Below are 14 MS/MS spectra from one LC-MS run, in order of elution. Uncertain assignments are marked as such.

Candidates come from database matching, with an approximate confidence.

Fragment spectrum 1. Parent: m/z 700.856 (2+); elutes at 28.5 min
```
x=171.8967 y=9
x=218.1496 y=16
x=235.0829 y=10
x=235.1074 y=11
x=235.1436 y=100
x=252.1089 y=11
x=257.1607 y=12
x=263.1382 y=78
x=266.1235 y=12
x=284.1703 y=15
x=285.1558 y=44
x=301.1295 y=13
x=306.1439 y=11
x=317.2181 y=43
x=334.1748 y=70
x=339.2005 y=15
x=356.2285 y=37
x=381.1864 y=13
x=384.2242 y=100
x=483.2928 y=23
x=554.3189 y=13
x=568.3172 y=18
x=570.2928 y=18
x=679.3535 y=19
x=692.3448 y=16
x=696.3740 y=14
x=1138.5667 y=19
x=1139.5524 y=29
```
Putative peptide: VYAAYHQAVNHK
ID confidence: 0.90
Other contenders: none in contention
Modifications: none
Molecular formula: C64H93N19O17
Precursor neutral mass: 1399.697 Da
Residues whose order the peaks leave open: V1-Y2, A4-H6, A8-N10, H11-K12
Assigned peaks: {"int(YA)": 235.1074, "a2": 235.1436, "int(NH)": 252.1089, "b2": 263.1382, "int(HQ)": 266.1235, "y2": 284.1703, "int(AVN)": 285.1558, "int(YH)": 301.1295, "int(YAA)": 306.1439, "b3": 334.1748, "y3-NH3": 381.1864, "y5": 568.3172, "y6-NH3": 679.3535, "precursor-NH3++": 692.3448, "y6": 696.3740, "y10": 1138.5667}

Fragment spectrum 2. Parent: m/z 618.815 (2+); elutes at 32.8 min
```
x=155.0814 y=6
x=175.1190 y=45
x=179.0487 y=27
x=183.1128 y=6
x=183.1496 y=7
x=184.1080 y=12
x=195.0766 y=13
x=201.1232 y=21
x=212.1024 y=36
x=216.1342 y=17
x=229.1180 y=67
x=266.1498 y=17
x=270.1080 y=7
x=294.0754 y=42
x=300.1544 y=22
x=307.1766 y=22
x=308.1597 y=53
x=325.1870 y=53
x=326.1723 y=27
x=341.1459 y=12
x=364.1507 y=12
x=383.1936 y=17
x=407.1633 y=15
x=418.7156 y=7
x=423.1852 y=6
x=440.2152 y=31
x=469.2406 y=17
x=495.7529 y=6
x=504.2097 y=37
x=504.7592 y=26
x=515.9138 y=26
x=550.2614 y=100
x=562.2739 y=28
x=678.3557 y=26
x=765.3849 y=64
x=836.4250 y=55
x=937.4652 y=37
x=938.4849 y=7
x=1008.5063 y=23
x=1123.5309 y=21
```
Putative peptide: IDATASKPYDR
ID confidence: 0.99
Other contenders: none in contention
Modifications: none
Molecular formula: C53H85N15O19
Precursor neutral mass: 1235.615 Da
Residues whose order the peaks leave open: P8-D10
Assigned peaks: {"y1": 175.1190, "a2": 201.1232, "int(SK)": 216.1342, "b2": 229.1180, "b3": 300.1544, "y6++": 383.1936, "y7++": 418.7156, "y8++": 469.2406, "y9-H2O++": 495.7529, "y9++": 504.7592, "y4": 550.2614, "y10++": 562.2739, "y5": 678.3557, "y6": 765.3849, "y7": 836.4250, "y8": 937.4652, "y9": 1008.5063, "y10": 1123.5309}

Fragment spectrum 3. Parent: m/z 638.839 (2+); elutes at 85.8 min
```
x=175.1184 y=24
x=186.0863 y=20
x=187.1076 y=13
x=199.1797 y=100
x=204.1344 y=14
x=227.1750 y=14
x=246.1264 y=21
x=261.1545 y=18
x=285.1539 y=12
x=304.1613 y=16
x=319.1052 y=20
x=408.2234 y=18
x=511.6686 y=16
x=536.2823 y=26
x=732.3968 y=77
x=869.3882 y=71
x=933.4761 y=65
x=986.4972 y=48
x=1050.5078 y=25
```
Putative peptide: IIGGGM[Oxidation]PVGAFGGK
ID confidence: 0.90
Other contenders: none in contention
Modifications: oxidation on M6
Molecular formula: C57H93N15O16S
Precursor neutral mass: 1275.663 Da
Residues whose order the peaks leave open: G3-M6, P7-V8, G9-A10, G13-K14
Assigned peaks: {"y2-NH3": 187.1076, "a2": 199.1797, "y2": 204.1344, "b2": 227.1750, "y3": 261.1545, "int(IGGG)": 285.1539, "int(GGGM[Oxidation])": 319.1052, "y4": 408.2234, "y6": 536.2823, "y8": 732.3968, "y12-CH4SO": 986.4972, "y12": 1050.5078}

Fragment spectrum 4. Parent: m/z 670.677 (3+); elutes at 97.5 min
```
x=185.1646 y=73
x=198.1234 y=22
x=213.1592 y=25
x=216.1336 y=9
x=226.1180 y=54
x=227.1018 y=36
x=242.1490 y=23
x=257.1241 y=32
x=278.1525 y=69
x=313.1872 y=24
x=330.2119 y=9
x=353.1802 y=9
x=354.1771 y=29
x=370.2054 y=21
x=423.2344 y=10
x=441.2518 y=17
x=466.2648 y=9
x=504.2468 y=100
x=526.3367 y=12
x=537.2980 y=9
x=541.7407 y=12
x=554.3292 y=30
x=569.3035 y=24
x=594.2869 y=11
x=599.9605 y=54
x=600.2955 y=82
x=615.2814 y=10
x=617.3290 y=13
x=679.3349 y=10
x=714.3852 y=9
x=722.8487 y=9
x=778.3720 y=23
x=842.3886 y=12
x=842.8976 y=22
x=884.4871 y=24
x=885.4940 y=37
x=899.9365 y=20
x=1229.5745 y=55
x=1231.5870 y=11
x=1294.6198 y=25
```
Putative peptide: VLPQQSKPGEDDVLPEMK
ID confidence: 0.90
Other contenders: none in contention
Modifications: none
Molecular formula: C87H144N22O30S
Precursor neutral mass: 2009.009 Da
Residues whose order the peaks leave open: V1-L2, P3-Q5, P8-D12, P15-E16, M17-K18
Assigned peaks: {"a2": 185.1646, "int(PQ-CO)": 198.1234, "b2": 213.1592, "int(SK)": 216.1336, "int(PQ)": 226.1180, "int(PE)": 227.1018, "int(QQ)": 257.1241, "y2": 278.1525, "int(SKP)": 313.1872, "int(PQQ)": 354.1771, "int(SKPG)": 370.2054, "y4": 504.2468, "int(PQQSK)": 569.3035, "y16+++": 599.9605, "y5-NH3": 600.2955, "y11++": 615.2814, "y5": 617.3290, "y12++": 679.3349, "y13++": 722.8487, "y14-NH3++": 778.3720, "y15-NH3++": 842.3886, "y15-NH3++ M+1": 842.8976, "y11": 1229.5745, "b12": 1294.6198}

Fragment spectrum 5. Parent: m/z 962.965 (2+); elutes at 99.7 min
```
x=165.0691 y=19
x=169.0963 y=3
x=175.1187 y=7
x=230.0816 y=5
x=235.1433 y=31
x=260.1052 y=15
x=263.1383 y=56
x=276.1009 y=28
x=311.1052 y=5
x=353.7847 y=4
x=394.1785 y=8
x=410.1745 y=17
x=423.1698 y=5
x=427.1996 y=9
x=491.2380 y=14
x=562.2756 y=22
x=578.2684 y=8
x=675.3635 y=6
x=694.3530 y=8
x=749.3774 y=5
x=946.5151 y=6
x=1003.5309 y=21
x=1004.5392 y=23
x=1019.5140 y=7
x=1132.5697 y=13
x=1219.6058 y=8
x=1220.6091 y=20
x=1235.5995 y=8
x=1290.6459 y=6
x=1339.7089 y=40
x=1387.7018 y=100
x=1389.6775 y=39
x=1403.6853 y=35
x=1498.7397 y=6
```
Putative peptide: VYM[Oxidation]QPASEGTGIIAGGAMR
ID confidence: 0.99
Other contenders: none in contention
Modifications: oxidation on M3
Molecular formula: C81H133N23O27S2
Precursor neutral mass: 1923.915 Da
Residues whose order the peaks leave open: V1-Y2, T10-I12, G15-M18
Assigned peaks: {"int(PA)": 169.0963, "y1": 175.1187, "a2": 235.1433, "int(GAM)": 260.1052, "b2": 263.1383, "int(M[Oxidation]Q)": 276.1009, "int(YM[Oxidation])": 311.1052, "b3": 410.1745, "y5": 491.2380, "y6": 562.2756, "y7": 675.3635, "y15++": 694.3530, "y16-H2O++": 749.3774, "y10": 946.5151, "y11": 1003.5309, "y11 M+1": 1004.5392, "y12": 1132.5697, "y13": 1219.6058, "y14": 1290.6459, "y15": 1387.7018, "y16-NH3": 1498.7397}

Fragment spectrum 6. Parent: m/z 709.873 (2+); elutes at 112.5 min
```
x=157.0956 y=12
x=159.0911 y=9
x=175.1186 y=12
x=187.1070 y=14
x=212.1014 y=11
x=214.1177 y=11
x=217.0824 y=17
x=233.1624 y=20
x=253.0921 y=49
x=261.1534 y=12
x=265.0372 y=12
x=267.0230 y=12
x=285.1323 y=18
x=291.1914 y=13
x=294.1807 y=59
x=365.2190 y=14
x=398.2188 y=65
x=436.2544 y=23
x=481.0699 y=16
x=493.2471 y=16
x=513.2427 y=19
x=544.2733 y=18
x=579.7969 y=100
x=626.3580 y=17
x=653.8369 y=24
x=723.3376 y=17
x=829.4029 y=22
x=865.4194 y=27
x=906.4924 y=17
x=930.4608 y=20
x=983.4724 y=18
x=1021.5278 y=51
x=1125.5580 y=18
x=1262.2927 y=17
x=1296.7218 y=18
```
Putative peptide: IFHDQASLAAAFK
ID confidence: 0.99
Other contenders: none in contention
Modifications: none
Molecular formula: C66H99N17O18
Precursor neutral mass: 1417.731 Da
Residues whose order the peaks leave open: I1-F2, Q5-A9, F12-K13
Assigned peaks: {"int(AAA)": 214.1177, "a2": 233.1624, "int(HD)": 253.0921, "int(FH)": 285.1323, "y2": 294.1807, "y3": 365.2190, "b3": 398.2188, "y4": 436.2544, "b4": 513.2427, "y11++": 579.7969, "y9": 906.4924, "y10": 1021.5278, "b11": 1125.5580}

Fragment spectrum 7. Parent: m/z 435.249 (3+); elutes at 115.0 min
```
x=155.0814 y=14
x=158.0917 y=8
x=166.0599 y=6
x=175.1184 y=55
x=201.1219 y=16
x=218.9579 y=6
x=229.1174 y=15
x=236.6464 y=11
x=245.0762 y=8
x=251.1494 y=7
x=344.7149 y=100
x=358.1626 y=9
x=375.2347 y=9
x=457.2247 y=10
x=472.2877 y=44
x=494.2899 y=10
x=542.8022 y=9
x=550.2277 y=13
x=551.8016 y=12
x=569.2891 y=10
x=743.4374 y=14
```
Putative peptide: VLDEVIYPTVR
ID confidence: 0.90
Other contenders: none in contention
Modifications: none
Molecular formula: C60H98N14O18
Precursor neutral mass: 1302.725 Da
Residues whose order the peaks leave open: V1-E4, V5-Y7, T9-V10
Assigned peaks: {"y1-NH3": 158.0917, "y1": 175.1184, "y4++": 236.6464, "int(LDE)": 358.1626, "y3": 375.2347, "b4": 457.2247, "y4": 472.2877}

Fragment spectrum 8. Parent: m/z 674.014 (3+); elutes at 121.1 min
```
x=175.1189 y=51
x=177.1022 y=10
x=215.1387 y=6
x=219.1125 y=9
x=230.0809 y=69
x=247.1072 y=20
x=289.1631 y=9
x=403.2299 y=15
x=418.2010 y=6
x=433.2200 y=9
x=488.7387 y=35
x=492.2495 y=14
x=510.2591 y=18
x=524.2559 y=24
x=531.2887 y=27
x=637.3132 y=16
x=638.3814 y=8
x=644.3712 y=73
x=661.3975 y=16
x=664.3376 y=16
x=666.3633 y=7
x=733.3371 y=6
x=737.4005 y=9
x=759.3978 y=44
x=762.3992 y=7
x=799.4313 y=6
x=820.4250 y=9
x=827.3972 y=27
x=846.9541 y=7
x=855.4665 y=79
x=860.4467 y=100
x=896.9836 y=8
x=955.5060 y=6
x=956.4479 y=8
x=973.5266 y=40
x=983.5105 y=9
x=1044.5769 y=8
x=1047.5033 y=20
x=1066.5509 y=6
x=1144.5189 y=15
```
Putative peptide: YM[Oxidation]GLRPNQAITDIQLDR
ID confidence: 0.99
Other contenders: none in contention
Modifications: oxidation on M2
Molecular formula: C86H142N26O28S
Precursor neutral mass: 2019.020 Da
Residues whose order the peaks leave open: Y1-M2, G3-R5, P6-Q8, L15-D16
Assigned peaks: {"y1": 175.1189, "int(IT)": 215.1387, "b2-CH4SO": 247.1072, "y3": 403.2299, "b8++": 488.7387, "b9++": 524.2559, "y4": 531.2887, "b5": 637.3132, "y5": 644.3712, "y6": 759.3978, "y15-NH3++": 846.9541, "y15++": 855.4665, "y7": 860.4467, "y8": 973.5266, "b9-CH4SO": 983.5105, "y9": 1044.5769, "b9": 1047.5033}

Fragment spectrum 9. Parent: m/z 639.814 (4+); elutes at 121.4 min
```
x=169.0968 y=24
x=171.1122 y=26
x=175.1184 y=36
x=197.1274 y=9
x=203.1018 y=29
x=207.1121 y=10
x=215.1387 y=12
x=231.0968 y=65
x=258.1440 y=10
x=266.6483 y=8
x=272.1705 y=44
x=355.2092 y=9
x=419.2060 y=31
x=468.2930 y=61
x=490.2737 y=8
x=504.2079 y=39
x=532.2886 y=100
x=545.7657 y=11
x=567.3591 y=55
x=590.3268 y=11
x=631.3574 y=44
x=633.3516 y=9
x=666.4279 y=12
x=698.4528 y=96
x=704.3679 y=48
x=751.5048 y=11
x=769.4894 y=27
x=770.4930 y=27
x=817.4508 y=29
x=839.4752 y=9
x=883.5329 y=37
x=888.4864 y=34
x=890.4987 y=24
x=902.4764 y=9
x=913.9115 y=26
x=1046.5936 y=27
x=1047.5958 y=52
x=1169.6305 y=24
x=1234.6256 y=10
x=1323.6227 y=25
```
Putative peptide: VASFPAHTPDHYPAYGDVVLM[Oxidation]PR
ID confidence: 0.90
Other contenders: none in contention
Modifications: oxidation on M21
Molecular formula: C117H170N30O33S
Precursor neutral mass: 2555.227 Da
Residues whose order the peaks leave open: V1-A2, F4-Y15, G16-D17
Assigned peaks: {"b2": 171.1122, "y1": 175.1184, "b3": 258.1440, "y4++": 266.6483, "y2": 272.1705, "y3-CH4SO": 355.2092, "y3": 419.2060, "y4-CH4SO": 468.2930, "int(PAYGD)": 504.2079, "y4": 532.2886, "y5-CH4SO": 567.3591, "y5": 631.3574, "y6-CH4SO": 666.4279, "y8": 902.4764, "b17++": 913.9115, "y11-CH4SO": 1169.6305}
Further peaks fit a co-eluting peptide: TEYNAPILSIR, charge 2, m/z 638.85; its peaks: b2 231.0968, y6 698.4528, y7 769.4894, y8 883.5329, y9 1046.5936

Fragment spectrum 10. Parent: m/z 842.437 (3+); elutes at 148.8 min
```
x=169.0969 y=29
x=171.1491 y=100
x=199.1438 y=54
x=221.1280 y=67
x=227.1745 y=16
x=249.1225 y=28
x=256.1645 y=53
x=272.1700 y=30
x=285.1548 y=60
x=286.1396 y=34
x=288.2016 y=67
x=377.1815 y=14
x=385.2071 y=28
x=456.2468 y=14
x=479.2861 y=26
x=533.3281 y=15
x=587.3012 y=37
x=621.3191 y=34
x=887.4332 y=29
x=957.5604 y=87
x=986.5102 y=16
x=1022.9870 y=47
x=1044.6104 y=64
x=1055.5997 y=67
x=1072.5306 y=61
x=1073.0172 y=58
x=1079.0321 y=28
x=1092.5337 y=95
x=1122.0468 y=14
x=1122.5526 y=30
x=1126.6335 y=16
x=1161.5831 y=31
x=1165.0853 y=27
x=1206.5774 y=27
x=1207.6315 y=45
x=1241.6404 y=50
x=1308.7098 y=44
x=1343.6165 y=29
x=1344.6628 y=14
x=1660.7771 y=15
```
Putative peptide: VVGIDAVVLSTQHNPEVSYNDLR
ID confidence: 0.90
Other contenders: none in contention
Modifications: none
Molecular formula: C110H177N31O37
Precursor neutral mass: 2524.289 Da
Residues whose order the peaks leave open: D5-Q12, P15-D21, L22-R23
Assigned peaks: {"a2": 171.1491, "b2": 199.1438, "b3": 256.1645, "int(GID)": 286.1396, "y2": 288.2016, "int(VGID)": 385.2071, "y19++": 1079.0321, "y9": 1092.5337, "y10": 1206.5774, "y11": 1343.6165}

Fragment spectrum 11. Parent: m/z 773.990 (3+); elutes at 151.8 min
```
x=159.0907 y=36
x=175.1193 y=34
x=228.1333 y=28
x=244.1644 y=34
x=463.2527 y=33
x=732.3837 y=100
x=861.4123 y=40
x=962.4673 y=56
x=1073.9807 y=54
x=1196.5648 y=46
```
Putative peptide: NAM[Oxidation]SSAEEGAC[Carbamidomethyl]SFTESLNGWR
ID confidence: 0.90
Other contenders: none in contention
Modifications: oxidation on M3 and carbamidomethylation on C11
Molecular formula: C94H142N28O37S2
Precursor neutral mass: 2318.948 Da
Residues whose order the peaks leave open: N1-C11, S12-F13, S16-W20
Assigned peaks: {"immonium W": 159.0907, "y1": 175.1193, "int(LN)": 228.1333, "y6": 732.3837, "y7": 861.4123, "y8": 962.4673, "y10": 1196.5648}

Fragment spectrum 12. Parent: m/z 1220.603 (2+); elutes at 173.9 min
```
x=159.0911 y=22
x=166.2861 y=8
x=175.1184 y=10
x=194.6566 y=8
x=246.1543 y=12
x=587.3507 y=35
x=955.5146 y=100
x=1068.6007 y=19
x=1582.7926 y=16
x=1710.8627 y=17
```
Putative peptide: TVWSAGQGAGNIDDLPGVDELVAR
ID confidence: 0.90
Other contenders: none in contention
Modifications: none
Molecular formula: C105H166N30O37
Precursor neutral mass: 2439.191 Da
Residues whose order the peaks leave open: T1-Q7, G8-A9, G10-D14, P16-D19, E20-V22
Assigned peaks: {"immonium W": 159.0911, "y1": 175.1184, "y2": 246.1543, "y5": 587.3507, "y9": 955.5146, "y10": 1068.6007, "y15": 1582.7926, "y17": 1710.8627}

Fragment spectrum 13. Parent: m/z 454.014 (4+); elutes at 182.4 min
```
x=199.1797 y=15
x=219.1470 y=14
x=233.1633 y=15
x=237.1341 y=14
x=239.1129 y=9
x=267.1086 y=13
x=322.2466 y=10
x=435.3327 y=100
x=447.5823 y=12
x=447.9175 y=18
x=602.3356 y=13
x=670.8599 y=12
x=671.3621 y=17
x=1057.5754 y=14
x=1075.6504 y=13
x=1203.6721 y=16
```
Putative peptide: ILFVHESVLRPFLDK
ID confidence: 0.60
Other contenders: none in contention
Precursor neutral mass: 1812.027 Da
Assigned peaks: {"a2": 199.1797, "y11+++": 447.5823, "y11+++ M+1": 447.9175, "y10++": 602.3356, "y11++": 670.8599, "y11++ M+1": 671.3621, "y10": 1203.6721}

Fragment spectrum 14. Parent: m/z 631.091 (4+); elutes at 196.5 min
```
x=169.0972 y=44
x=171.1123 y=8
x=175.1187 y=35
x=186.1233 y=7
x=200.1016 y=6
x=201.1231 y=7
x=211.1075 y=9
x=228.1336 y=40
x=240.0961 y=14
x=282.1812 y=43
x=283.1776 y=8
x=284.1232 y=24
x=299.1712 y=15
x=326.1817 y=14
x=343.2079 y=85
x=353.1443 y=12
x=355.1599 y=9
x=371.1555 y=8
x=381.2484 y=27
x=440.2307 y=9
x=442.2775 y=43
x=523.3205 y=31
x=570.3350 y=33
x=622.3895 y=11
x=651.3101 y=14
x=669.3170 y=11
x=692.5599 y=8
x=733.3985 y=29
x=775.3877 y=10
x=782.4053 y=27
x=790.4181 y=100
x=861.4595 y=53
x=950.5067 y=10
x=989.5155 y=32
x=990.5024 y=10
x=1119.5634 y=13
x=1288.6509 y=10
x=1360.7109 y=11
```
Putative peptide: VQAPADSLPALVAAVEQAGYQVPAR
ID confidence: 0.99
Other contenders: none in contention
Modifications: none
Molecular formula: C112H181N31O35
Precursor neutral mass: 2520.335 Da
Residues whose order the peaks leave open: V1-Q2, P4-S7, P9-A13, A14-E16, P23-A24
Assigned peaks: {"int(AP)": 169.0972, "int(VA)": 171.1123, "y1": 175.1187, "int(QA)": 200.1016, "int(SL)": 201.1231, "b2-NH3": 211.1075, "b2": 228.1336, "int(LPA)": 282.1812, "int(PAD)": 284.1232, "b3": 299.1712, "y3-NH3": 326.1817, "y3": 343.2079, "int(APAD)": 355.1599, "int(PADS)": 371.1555, "int(PALV)": 381.2484, "y4": 442.2775, "int(PALVAA)": 523.3205, "y5": 570.3350, "b7-H2O": 651.3101, "b7": 669.3170, "y6": 733.3985, "b8": 782.4053, "y7": 790.4181, "y8": 861.4595, "y9": 989.5155, "y12": 1288.6509}

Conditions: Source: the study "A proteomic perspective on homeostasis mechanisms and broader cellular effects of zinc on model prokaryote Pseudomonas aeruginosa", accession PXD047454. Source organism: Pseudomonas aeruginosa PAO1. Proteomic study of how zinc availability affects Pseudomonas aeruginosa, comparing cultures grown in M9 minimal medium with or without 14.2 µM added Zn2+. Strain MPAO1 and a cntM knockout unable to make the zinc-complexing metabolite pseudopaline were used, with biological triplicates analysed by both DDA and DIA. The sample: material: cells; medium: M9 minimal medium; time: 16 h (mid-log phase). Peptides were generated by digestion with trypsin. The spectra were recorded on Q Exactive.